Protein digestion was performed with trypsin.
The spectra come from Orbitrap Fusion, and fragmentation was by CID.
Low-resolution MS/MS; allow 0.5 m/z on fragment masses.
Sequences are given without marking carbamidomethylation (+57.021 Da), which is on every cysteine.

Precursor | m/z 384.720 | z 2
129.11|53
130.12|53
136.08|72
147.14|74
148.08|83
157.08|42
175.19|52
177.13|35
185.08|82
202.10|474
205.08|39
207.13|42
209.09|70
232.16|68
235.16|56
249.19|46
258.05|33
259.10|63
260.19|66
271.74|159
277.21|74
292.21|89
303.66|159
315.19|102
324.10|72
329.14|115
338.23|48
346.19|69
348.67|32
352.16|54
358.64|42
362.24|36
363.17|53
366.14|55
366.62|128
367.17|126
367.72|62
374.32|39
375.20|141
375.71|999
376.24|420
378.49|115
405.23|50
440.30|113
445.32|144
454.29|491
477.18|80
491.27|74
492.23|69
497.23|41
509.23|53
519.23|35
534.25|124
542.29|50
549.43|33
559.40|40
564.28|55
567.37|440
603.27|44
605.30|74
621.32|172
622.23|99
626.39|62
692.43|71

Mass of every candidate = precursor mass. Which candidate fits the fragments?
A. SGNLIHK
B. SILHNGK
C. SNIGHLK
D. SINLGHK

Answer: C

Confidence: 95%
Fragment assignments:
prec-H2O++ 375.71
y4 454.29
b2 202.10
y5 567.37
b3 315.19
b2-NH3 185.08
b5-H2O 491.27
b6-NH3 605.30
y1 147.14
y2 260.19
b5 509.23
y1-NH3 130.12
y1-H2O 129.11